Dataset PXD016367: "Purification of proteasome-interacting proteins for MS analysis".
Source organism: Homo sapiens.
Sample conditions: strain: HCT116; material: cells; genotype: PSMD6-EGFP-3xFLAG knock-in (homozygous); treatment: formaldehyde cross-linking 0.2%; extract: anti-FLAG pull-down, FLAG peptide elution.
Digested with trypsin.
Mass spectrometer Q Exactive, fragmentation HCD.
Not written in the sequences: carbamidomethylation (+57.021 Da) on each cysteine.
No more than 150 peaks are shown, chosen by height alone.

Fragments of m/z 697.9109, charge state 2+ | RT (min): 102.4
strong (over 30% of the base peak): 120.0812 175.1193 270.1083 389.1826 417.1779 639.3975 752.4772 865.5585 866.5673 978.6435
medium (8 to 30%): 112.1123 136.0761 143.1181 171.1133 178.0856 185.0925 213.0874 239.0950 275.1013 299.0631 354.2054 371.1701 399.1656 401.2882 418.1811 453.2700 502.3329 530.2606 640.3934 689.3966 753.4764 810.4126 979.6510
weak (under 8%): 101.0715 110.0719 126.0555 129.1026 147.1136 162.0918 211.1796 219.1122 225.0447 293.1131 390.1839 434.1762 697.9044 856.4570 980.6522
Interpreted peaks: 175.1193 [y1 +R], 401.2882 [y3 +LL], 502.3329 [y4 +T], 639.3975 [y5 +H], 752.4772 [y6 +L], 865.5585 [y7 +L], 978.6435 [y8 +L], 213.0874 [b2 +[Delta:H(2)C(2)]-EG], 270.1083 [b3 +G], 417.1779 [b4 +F], 530.2606 [b5 +L], 399.1656 [b4-H2O], 185.0925 [a2], 389.1826 [a4], 689.3966 [prec-NH3^2+], 110.0719 [immonium H], 120.0812 [immonium F], 390.1839 [a4 M+1], 418.1811 [b4 M+1], 753.4764 [y6 M+1], 866.5673 [y7 M+1], 979.6510 [y8 M+1], 980.6522 [y8 M+2]
Best hit: [Delta:H(2)C(2)]-EGGFLLLHTLLR
Probability: 0.90
Not ruled out: none close
Modified residues: an acetaldehyde adduct on the N-terminus; Calculated monoisotopic mass: 1393.8082 Da; Error: -0.7 ppm; Matched intensity: 75%; Bonds covered: 9 of 11; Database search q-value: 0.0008; From protein: Fatty acid synthase (FASN, P49327); Protein positions: 1338-1349; Precursor neutral mass: 1393.807 Da